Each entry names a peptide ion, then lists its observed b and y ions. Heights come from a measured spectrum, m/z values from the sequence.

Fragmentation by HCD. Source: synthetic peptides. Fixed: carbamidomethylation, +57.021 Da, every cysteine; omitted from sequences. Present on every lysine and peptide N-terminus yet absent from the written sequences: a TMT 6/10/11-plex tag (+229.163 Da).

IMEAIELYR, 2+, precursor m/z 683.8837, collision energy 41
175.119 82 y1
338.182 13 y2
343.254 49 b1
451.266 38 y3
474.295 22 b2
580.309 8 y4
603.337 62 b3
674.374 100 b4
693.393 6 y5
764.430 30 y6
787.459 44 b5
893.473 11 y7
916.501 59 b6
1024.513 32 y8
1029.585 6 b7

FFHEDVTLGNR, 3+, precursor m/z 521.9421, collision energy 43
175.119 20 y1
289.162 2 y2
331.187 27 b3++
346.183 17 y3
377.239 71 b1
395.708 14 b4++
453.221 48 b5++
459.267 17 y4
502.756 2 b6++
524.307 100 b2
560.315 26 y5
659.383 15 y6
661.366 10 b3
774.410 10 y7
903.453 5 y8
905.435 3 b5

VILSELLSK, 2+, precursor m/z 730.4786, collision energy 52
329.239 100 b1
376.276 15 y1
442.323 48 b2
463.308 19 y2
555.407 22 b3
576.392 8 y3
642.439 17 b4
689.476 3 y4
771.481 14 b5
818.518 1 y5
884.565 2 b6
905.551 2 y6

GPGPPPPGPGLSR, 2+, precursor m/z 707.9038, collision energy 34
175.119 32 y1
262.151 4 y2
287.192 50 b1
342.195 3 y7++
375.235 1 y3
384.244 6 b2
390.722 9 y8++
439.248 4 y9++
441.266 100 b3
487.775 2 y10++
529.309 10 y5
538.319 17 b4
586.331 6 y6
635.371 2 b5
683.383 17 y7
780.436 25 y8
877.489 32 y9
886.498 13 b8
974.542 25 y10
1031.563 12 y11
1040.573 3 b10
1128.616 25 y12

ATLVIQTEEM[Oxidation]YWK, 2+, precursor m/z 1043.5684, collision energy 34
301.207 31 b1
376.276 47 y1
402.255 39 b2
515.339 67 b3
562.355 31 y2
614.407 100 b4
725.418 17 y3
727.492 47 b5
855.550 25 b6
872.454 3 y4
956.598 8 b7
1001.496 6 y5
1085.640 6 b8
1130.539 3 y6
1214.683 8 b9
1231.587 6 y7
1359.645 6 y8
1472.729 6 y9

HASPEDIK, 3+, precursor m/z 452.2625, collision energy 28
263.153 30 b3++
311.679 17 b4++
367.229 17 b1
376.200 17 b5++
376.276 82 y1
415.745 76 y5++
433.714 45 b6++
438.266 23 b2
459.261 5 y6++
489.360 40 y2
525.298 100 b3
604.387 69 y3
733.429 24 y4
751.394 5 b5
830.482 10 y5
866.421 14 b6

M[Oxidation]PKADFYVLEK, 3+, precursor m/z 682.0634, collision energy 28
376.276 22 y1
377.206 22 b1
505.318 22 y2
509.294 100 b5++
582.828 11 b6++
618.402 39 y3
664.360 28 b7++
713.894 22 b8++
717.471 17 y4
770.436 11 b9++
834.492 33 y10++
880.534 6 y5
1027.603 33 y6